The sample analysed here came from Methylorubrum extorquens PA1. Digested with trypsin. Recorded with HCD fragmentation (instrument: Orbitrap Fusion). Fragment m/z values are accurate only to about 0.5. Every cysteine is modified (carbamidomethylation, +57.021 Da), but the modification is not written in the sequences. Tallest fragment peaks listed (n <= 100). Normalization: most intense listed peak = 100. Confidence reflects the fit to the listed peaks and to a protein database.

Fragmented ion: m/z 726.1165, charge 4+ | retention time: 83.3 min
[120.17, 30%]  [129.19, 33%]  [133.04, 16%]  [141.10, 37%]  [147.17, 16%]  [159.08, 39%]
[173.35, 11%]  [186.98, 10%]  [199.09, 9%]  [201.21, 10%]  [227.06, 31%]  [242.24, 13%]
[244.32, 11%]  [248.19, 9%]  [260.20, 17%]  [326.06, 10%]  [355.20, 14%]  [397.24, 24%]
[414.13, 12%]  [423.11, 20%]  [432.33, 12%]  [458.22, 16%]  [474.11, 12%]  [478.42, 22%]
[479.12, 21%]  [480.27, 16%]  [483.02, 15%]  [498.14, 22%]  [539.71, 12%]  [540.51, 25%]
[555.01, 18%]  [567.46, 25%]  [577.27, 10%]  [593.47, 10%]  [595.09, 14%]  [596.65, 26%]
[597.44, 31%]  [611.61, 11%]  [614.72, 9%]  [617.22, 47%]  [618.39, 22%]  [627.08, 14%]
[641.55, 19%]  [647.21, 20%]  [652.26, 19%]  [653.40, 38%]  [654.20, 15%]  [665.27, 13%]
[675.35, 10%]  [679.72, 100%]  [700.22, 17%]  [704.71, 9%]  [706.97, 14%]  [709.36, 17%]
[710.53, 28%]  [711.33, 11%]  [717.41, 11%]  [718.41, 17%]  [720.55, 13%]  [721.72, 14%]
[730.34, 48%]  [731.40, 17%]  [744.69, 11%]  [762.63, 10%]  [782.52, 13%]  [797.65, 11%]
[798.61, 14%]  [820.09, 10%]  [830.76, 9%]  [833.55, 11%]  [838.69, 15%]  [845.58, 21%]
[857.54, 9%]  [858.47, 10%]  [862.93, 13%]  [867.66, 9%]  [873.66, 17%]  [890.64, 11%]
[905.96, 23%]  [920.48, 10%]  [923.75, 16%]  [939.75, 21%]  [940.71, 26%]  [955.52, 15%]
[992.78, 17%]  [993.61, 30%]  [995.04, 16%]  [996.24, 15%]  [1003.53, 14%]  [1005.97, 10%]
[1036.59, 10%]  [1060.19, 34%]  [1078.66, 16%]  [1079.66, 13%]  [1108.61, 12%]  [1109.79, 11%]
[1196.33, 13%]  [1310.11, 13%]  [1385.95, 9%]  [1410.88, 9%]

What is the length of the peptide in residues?
Length: 25 residues.

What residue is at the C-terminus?
Lysine [K].

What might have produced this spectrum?
ADPEVTAVLKPEQIEECFDLGYHLK (firm)

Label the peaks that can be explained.
immonium F (120.17); y1-H2O (129.19); y1 (147.17); a2 (159.08); b2 (186.98); y2 (260.20); y3 (397.24); y5 (617.22); y5 isotope (618.39); precursor-H2O++++ (721.72); y6 (730.34); y6 isotope (731.40); y12++ (762.63); y7 (845.58); y15++ (939.75); b17++ (955.52); y16++ (1003.53); y17++ (1060.19)

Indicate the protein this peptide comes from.
Adenylosuccinate lyase (KEC54_04990, A0AAX3WLQ6), residues 398 to 422; the same sequence is also encoded elsewhere (other genes: 2).